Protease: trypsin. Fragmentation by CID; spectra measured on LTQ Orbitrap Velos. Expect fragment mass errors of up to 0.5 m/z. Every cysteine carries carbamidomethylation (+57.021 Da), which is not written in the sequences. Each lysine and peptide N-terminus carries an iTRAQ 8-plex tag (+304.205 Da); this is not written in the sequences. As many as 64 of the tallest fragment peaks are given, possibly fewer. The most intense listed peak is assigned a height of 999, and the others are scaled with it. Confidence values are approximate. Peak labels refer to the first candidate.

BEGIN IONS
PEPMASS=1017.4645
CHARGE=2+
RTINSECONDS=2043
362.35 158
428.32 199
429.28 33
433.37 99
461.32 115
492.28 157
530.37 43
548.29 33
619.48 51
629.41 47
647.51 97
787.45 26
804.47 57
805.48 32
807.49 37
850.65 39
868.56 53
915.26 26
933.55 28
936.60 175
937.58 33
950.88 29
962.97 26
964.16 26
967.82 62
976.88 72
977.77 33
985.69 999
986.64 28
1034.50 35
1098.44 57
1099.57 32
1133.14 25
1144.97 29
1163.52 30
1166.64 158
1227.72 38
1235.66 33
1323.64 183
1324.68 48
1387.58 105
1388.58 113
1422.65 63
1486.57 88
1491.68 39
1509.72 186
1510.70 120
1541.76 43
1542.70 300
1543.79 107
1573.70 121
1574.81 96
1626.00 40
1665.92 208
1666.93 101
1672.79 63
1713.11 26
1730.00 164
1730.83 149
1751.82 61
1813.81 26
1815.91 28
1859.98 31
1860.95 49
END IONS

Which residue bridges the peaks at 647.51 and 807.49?
Gap 159.98: cysteine (C) with carbamidomethylation, residue mass 160.03.

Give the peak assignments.
y4 492.28
y7 868.56
y9 1098.44
y11 1387.58
y12 1486.57
y13 1573.70
y13++ 787.45
y14 1672.79
b1 362.35
b2 461.32
b3 548.29
b4 647.51
b5 807.49
b6 936.60
b8 1166.64
b11 1542.70
b14 1859.98
b3-H2O 530.37
b4-H2O 629.41
a2 433.37
a4 619.48
b6 13C 937.58
y9 13C 1099.57
y11 13C 1388.58
b11 13C 1543.79
y13 13C 1574.81

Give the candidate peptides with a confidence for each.
GVSVCETECTDM[+15.9949]GLR
Confidence in the match: 99%

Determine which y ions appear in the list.
y4, y7, y9, y11, y12, y13 and y14.

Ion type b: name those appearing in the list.
b1, b2, b3, b4, b5, b6, b8, b11 and b14.